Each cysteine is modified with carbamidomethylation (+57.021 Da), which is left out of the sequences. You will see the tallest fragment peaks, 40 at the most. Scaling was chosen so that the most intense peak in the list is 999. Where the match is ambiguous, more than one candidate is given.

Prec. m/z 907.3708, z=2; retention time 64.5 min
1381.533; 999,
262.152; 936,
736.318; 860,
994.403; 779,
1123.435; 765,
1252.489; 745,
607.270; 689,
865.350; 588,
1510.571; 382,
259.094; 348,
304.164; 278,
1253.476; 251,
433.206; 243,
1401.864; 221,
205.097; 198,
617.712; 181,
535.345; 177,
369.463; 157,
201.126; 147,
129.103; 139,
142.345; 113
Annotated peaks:
* 262.15 = y2
* 607.27 = y5
* 736.32 = y6
* 865.35 = y7
* 994.40 = y8
* 1123.44 = y9
* 1252.49 = y10
* 1381.53 = y11
* 1510.57 = y12
* 205.10 = b2
* 304.16 = b3
* 433.21 = b4
* 259.09 = internal EE
Putative peptide: FGVEEEEEEEETDSR [near certain, 99%]
Modifications: none
Calculated monoisotopic mass: 1812.7174 Da
Precursor error: +5.3 ppm
Backbone bonds with an ion: 10 of 14
Precursor neutral mass: 1812.727 Da

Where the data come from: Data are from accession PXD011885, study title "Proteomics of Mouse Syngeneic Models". The sample originates from Mus musculus. Sample details: strain: EL4; tumor type: T cell lymphoma; extract: membrane-enriched fraction. Protease: trypsin. Instrument: Q Exactive, HCD.